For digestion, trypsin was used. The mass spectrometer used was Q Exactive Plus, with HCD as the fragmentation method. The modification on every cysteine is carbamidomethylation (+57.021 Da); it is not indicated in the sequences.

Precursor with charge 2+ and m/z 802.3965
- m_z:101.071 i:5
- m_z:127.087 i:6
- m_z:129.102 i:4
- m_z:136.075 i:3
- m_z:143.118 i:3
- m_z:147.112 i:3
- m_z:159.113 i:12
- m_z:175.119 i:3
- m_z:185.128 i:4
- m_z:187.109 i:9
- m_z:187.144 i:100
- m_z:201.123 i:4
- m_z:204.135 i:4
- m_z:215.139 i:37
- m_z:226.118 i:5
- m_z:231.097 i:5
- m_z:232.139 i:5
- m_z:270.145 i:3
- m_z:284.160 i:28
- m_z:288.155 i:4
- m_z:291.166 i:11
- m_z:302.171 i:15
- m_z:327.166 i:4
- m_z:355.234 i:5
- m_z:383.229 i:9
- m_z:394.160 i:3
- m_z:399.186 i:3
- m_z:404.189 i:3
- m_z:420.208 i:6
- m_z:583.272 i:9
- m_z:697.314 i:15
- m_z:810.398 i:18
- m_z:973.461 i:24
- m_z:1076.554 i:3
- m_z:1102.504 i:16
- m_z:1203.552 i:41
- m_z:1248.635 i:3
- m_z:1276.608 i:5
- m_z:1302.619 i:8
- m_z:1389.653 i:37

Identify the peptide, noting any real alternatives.
TISVTEYLNYESGK
ID confidence: 99%
Other contenders: none

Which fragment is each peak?
y1-H2O (129.102); imm Y (136.075); y1 (147.112); y2-NH3 (187.109); a2 (187.144); internal-IS (201.123); y2 (204.135); b2 (215.139); internal-TE (231.097); internal-SVT-H2O (270.145); b3-H2O (284.160); internal-SVT (288.155); y3 (291.166); b3 (302.171); b4-H2O (383.229); internal-TEY (394.160); y4 (420.208); y5 (583.272); y6 (697.314); y7 (810.398); y8 (973.461); y9 (1102.504); y10 (1203.552); y11 (1302.619); y12 (1389.653)